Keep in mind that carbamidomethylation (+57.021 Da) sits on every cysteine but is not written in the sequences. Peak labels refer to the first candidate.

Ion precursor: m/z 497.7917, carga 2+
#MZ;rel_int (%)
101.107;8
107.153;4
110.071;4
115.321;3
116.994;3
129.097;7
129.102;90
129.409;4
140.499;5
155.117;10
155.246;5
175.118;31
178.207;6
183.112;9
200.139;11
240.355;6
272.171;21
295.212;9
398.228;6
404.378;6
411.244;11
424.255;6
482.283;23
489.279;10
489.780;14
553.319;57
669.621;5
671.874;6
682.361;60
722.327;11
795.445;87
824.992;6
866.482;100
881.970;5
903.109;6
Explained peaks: 175.118: y1 +R, 411.244: y3 +VH, 482.283: y4 +A, 553.319: y5 +A, 682.361: y6 +E, 795.445: y7 +L, 398.228: y7++, 866.482: y8 +A, 200.139: b2 +KA, 183.112: b2-NH3, 295.212: b3-H2O, 424.255: b4-H2O, 101.107: a1, 489.279: precursor-NH3++, 110.071: imm. H
Sequence: KALEAAVHR 0.99
Modifications: none
Molecular formula: C43H75N15O12
Theoretical neutral mass: 993.5720 Da
Precursor mass error: -3.1 ppm
Matched intensity: 66%
Bonds covered: 7 of 8
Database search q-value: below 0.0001
Protein match: asparagine synthase (glutamine-hydrolyzing) (Fjoh_2251, A5FHN9)
Precursor neutral mass: 993.569 Da
Residues whose order the peaks leave open: V7-H8

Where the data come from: The sample was taken from Flavobacterium johnsoniae UW101. Experimental condition: strain: UW101; extract: SDS-PAGE gel bands, trypsin digest. For digestion, trypsin was used. Data acquired on Orbitrap Fusion Lumos.